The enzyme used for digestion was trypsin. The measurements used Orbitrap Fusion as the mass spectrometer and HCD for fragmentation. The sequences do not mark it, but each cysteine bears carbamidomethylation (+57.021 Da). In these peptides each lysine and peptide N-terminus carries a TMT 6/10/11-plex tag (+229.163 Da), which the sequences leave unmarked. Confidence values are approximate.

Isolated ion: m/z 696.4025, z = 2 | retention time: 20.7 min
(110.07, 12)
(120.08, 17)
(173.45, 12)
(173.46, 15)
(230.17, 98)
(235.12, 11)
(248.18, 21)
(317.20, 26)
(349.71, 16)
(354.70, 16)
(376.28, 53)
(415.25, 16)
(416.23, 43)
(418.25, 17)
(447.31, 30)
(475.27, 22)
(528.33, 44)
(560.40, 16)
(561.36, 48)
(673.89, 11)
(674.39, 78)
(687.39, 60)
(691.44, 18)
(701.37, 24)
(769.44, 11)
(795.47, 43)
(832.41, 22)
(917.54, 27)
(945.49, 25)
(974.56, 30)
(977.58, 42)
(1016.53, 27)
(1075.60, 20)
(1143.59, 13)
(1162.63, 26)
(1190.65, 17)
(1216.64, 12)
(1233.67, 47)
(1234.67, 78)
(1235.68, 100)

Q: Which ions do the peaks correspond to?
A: 230.17 = cleaved tag; 317.20 = b1; 376.28 = y1; 418.25 = b2; 447.31 = y2; 475.27 = b3; 560.40 = y3; 691.44 = y4; 701.37 = b5; 832.41 = b6; 917.54 = y6; 945.49 = b7; 974.56 = y7; 1016.53 = b8; 1075.60 = y8

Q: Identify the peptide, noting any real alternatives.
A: STGPEMLAK (confident)